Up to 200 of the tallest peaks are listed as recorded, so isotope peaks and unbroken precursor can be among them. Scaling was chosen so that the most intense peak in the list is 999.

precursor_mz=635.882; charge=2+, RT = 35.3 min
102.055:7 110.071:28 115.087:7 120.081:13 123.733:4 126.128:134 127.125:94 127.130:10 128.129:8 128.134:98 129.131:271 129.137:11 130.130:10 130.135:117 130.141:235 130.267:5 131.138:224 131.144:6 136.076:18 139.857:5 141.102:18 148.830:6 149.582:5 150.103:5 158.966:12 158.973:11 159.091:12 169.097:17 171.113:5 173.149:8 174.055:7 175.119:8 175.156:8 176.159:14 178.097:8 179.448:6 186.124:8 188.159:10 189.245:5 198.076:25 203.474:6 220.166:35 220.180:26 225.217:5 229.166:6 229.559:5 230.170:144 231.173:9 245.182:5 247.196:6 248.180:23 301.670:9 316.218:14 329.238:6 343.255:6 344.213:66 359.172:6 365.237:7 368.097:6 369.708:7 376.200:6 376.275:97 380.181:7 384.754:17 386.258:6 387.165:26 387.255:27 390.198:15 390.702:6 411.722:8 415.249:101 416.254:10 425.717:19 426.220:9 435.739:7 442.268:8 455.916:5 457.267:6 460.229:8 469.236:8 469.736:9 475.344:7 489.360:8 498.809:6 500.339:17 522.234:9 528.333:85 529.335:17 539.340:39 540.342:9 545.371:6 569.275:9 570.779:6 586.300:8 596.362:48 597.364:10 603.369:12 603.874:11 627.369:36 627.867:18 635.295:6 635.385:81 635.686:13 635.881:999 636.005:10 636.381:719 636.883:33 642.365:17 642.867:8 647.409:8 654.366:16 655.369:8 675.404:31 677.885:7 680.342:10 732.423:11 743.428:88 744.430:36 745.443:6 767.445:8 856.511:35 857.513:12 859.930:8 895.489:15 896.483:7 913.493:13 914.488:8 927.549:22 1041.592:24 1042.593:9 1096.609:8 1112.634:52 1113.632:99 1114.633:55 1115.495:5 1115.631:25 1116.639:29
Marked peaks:
120.081 → F immonium
126.128 → reporter ion
127.125 → reporter ion
127.130 → reporter ion
128.129 → reporter ion
128.134 → reporter ion
129.131 → reporter ion
129.137 → reporter ion
130.130 → reporter ion
130.135 → reporter ion
130.141 → reporter ion
131.138 → reporter ion
131.144 → reporter ion
136.076 → Y immonium
230.170 → cleaved tag
231.173 → cleaved tag M+1
316.218 → a1+
344.213 → b1+
376.275 → y1+
387.255 → a2+
415.249 → b2+
416.254 → b2+ M+1
500.339 → a3+
528.333 → b3+
529.335 → b3+ M+1
539.340 → y2+
540.342 → y2+ M+1
596.362 → y3+
597.364 → y3+ M+1
627.369 → precursor-NH3++
627.867 → precursor-NH3++ M+1
635.881 → precursor++
636.381 → precursor++ M+1
636.883 → precursor++ M+2
647.409 → a4+
675.404 → b4+
732.423 → b5+
743.428 → y4+
744.430 → y4+ M+1
856.511 → y5+
857.513 → y5+ M+1
895.489 → b6+
927.549 → y6+
Top hit: [TMT6plex]-NAIFGYK[TMT6plex]
Chance of being right: 99%
Explained intensity: 77%
Cleavages seen: 6 of 6
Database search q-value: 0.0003
Order not fixed by the main ion series: none

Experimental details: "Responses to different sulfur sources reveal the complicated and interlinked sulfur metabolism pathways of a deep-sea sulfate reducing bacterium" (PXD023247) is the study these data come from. Species of origin: Oceanidesulfovibrio marinus. The sample: run type: fraction series; strain: CS1; material: cells. Proteolysis: trypsin. Mass spectrometer Q Exactive Plus, fragmentation HCD.